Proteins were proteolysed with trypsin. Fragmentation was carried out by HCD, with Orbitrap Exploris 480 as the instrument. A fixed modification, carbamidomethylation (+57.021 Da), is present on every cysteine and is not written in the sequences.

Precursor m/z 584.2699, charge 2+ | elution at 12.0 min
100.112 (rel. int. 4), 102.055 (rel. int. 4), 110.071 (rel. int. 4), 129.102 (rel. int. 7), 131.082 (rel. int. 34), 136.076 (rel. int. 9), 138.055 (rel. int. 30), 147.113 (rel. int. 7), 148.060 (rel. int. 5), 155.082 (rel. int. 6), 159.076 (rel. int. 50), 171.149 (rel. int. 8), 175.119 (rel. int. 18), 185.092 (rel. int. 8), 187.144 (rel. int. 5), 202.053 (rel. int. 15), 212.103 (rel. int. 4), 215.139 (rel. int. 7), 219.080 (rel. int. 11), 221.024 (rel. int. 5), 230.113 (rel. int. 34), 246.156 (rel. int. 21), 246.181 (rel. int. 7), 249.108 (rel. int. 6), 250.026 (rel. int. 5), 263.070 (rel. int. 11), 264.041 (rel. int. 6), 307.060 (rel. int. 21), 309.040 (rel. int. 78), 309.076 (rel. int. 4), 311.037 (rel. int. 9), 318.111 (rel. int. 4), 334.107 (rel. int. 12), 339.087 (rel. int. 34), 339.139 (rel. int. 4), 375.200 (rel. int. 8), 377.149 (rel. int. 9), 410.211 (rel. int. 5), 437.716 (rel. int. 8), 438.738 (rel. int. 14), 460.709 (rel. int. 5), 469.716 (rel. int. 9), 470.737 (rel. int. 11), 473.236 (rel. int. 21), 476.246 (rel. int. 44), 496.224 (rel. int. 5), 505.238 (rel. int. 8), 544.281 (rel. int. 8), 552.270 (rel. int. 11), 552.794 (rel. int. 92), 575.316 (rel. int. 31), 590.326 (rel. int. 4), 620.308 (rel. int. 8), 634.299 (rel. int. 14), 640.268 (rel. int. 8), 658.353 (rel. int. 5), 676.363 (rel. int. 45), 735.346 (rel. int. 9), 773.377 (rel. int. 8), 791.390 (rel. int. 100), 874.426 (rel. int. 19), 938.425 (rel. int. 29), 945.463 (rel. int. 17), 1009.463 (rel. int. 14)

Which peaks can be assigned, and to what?
175.119 → y1 +R
246.156 → y2 +A
375.200 → y3 +E
476.246 → y4 +T
575.316 → y5 +V
676.363 → y6 +T
791.390 → y7 +D
938.425 → y8 +M[Oxidation]
469.716 → y8 2+
1009.463 → y9 +A
505.238 → y9 2+
159.076 → b2 +SA
230.113 → b3 +A
377.149 → b4 +M[Oxidation]
658.353 → y6-H2O
773.377 → y7-H2O
874.426 → y8-CH4SO
437.716 → y8-CH4SO 2+
460.709 → y8-H2O 2+
945.463 → y9-CH4SO
473.236 → y9-CH4SO 2+
496.224 → y9-H2O 2+
212.103 → b3-H2O
131.082 → a2
552.270 → p-CH4SO 2+
219.080 → int AM[Oxidation]
263.070 → int M[Oxidation]D
334.107 → int AM[Oxidation]D
102.055 → immonium E

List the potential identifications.
1. SAAM[Oxidation]DTVTEAR (confident)

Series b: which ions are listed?
b2, b3 and b4.

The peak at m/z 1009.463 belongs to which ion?
m/z 1009.463: y9, the last 9 residues (AMDTVTEAR), charge 1+.